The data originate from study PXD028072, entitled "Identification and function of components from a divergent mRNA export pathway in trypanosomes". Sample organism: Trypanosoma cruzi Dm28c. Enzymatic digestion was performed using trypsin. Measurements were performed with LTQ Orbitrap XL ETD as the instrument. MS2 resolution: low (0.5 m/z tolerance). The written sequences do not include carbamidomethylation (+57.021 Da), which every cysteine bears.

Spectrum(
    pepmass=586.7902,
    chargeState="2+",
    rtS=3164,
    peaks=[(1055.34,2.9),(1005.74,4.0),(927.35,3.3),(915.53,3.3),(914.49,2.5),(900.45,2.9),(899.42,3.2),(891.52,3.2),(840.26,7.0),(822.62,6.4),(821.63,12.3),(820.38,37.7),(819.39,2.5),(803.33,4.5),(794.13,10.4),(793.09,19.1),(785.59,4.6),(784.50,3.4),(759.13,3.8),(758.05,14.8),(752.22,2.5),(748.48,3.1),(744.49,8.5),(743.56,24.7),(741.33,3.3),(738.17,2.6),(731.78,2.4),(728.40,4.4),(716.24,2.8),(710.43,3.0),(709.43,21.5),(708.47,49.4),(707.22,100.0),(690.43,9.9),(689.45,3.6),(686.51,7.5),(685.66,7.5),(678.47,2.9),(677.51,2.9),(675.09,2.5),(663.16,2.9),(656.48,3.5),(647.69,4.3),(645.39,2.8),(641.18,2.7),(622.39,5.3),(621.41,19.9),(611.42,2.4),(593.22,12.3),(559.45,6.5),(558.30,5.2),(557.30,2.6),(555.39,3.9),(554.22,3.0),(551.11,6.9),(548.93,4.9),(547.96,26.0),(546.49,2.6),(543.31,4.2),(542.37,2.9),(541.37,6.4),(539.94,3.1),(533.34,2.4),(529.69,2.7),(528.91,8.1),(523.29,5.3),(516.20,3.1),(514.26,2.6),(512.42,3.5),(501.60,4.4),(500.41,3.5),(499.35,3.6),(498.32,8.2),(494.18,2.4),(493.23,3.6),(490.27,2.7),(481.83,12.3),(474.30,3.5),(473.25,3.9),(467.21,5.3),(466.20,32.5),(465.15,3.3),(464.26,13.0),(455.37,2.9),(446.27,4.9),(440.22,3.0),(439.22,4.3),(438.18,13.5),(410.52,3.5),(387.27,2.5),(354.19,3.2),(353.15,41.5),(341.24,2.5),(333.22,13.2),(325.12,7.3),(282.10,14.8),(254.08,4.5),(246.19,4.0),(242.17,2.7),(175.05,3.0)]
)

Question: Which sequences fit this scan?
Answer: (-17.03)-QVAAINEMSAR (confidence 99%)

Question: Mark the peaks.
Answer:
175.05	y1
246.19	y2
333.22	y3
464.26	y4
593.22	y5
707.22	y6
820.38	y7
481.83	y9^2+
282.10	b3
353.15	b4
466.20	b5
840.26	b8
927.35	b9
803.33	y7-17
254.08	a3
325.12	a4
465.15	y4 isotope
467.21	b5 isotope

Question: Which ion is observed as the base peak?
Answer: Peak m/z 707.22 -> y6: the last 6 residues (NEMSAR), charge 1+.

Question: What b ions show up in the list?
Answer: b3, b4, b5, b8 and b9.

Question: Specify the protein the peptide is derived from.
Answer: Putative 2-aminoethylphosphonate:pyruvateaminotransferase-likeprotein,putative (TCDM_03984, V5DIW5), residues 96 to 106.